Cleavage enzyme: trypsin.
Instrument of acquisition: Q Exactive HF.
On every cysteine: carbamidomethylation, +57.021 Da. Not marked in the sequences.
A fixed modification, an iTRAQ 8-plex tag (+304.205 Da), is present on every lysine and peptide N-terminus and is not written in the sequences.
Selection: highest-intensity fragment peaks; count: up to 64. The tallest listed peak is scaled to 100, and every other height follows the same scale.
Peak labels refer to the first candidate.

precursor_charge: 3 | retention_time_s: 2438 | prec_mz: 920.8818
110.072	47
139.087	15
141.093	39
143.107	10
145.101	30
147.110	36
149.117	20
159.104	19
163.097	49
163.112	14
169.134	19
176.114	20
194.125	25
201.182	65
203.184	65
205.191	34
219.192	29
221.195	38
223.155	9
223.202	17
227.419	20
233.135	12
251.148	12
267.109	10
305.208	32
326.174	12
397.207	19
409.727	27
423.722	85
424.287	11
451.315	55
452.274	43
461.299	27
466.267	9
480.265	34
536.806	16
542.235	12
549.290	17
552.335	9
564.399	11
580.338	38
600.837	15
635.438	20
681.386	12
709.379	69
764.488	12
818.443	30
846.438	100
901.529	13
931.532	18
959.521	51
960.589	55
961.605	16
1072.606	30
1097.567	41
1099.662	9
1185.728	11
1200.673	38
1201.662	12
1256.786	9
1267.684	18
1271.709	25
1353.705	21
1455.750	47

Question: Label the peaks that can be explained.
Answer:
y1 +K 451.315
y2 +I 564.399
y3 +A 635.438
b2 +FQ 580.338
b3 +E 709.379
b4 +H 846.438
b4++ 423.722
b5 +I 959.521
b5++ 480.265
b6 +I 1072.606
b6++ 536.806
b7 +Q 1200.673
b7++ 600.837
b8 +A 1271.709
a1 424.287
a3 681.386
a4 818.443
a5 931.532
int HI-CO 223.155
int HI 251.148
int EH 267.109
int PVEA 397.207
H immonium 110.072

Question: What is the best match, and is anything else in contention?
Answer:
* FQEHIIQAPKPVEAIK	99%

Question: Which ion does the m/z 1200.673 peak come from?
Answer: Peak at m/z 1200.673, assigned b7: the first 7 residues (FQEHIIQ), charge 1+.

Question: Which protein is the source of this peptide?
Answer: Cysteine and histidine-rich domain-containing protein 1 (CHORDC1, A0A452EHC4), residues 92 to 107.

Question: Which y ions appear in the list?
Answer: y1, y2 and y3.

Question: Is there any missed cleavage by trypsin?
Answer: There are none.